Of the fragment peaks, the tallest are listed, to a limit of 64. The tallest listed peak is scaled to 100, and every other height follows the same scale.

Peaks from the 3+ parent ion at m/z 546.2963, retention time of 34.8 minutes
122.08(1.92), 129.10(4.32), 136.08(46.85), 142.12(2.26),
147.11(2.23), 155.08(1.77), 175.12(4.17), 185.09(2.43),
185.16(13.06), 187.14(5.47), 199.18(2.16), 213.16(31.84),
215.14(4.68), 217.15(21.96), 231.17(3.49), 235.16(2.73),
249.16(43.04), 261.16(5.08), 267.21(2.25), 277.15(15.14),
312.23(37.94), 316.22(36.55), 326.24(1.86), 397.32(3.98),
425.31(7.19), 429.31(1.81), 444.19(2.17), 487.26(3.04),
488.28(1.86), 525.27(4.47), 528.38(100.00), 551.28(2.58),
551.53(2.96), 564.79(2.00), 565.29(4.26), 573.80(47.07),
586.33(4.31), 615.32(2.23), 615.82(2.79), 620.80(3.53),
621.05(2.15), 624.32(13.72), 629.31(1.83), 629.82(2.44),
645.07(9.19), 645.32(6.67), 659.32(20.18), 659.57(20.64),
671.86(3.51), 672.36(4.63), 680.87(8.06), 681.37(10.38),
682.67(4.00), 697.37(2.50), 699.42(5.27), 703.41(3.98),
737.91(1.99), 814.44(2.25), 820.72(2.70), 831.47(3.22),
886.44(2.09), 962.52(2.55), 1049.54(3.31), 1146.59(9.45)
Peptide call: YLLTPSMQKSVQNK
Confidence in the match: 0.99
PTMs: none; Theoretical neutral mass: 1635.8654 Da; Error: +1.0 ppm; Explained intensity: 42%; Bond coverage: 10 of 13; Organism: Homo sapiens; Residues whose order the peaks leave open: Y1-L2, K9-S10, V11-Q12
Fragment annotation:
122.08(1.92) none, 129.10(4.32) y1-H2O, 136.08(46.85) imm(Y), 142.12(2.26) none,
147.11(2.23) y1, 155.08(1.77) none, 175.12(4.17) none, 185.09(2.43) none,
185.16(13.06) none, 187.14(5.47) none, 199.18(2.16) none, 213.16(31.84) none,
215.14(4.68) none, 217.15(21.96) none, 231.17(3.49) none, 235.16(2.73) none,
249.16(43.04) a2, 261.16(5.08) y2, 267.21(2.25) none, 277.15(15.14) b2,
312.23(37.94) none, 316.22(36.55) none, 326.24(1.86) none, 397.32(3.98) none,
425.31(7.19) none, 429.31(1.81) none, 444.19(2.17) PSMQ internal, 487.26(3.04) none,
488.28(1.86) y4, 525.27(4.47) y9++, 528.38(100.00) none, 551.28(2.58) none,
551.53(2.96) none, 564.79(2.00) y10-H2O++, 565.29(4.26) y10-NH3++, 573.80(47.07) y10++,
586.33(4.31) none, 615.32(2.23) y11-H2O++, 615.82(2.79) y11-NH3++, 620.80(3.53) none,
621.05(2.15) none, 624.32(13.72) y11++, 629.31(1.83) none, 629.82(2.44) none,
645.07(9.19) none, 645.32(6.67) none, 659.32(20.18) PSMQKS internal, 659.57(20.64) none,
671.86(3.51) y12-H2O++, 672.36(4.63) y12-H2O++ 13C, 680.87(8.06) y12++, 681.37(10.38) y12++ 13C,
682.67(4.00) none, 697.37(2.50) none, 699.42(5.27) none, 703.41(3.98) y6,
737.91(1.99) none, 814.44(2.25) y7-NH3, 820.72(2.70) none, 831.47(3.22) y7,
886.44(2.09) none, 962.52(2.55) y8, 1049.54(3.31) y9, 1146.59(9.45) y10

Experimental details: The specimen is from Homo sapiens. Digest: trypsin. Frag. method: HCD.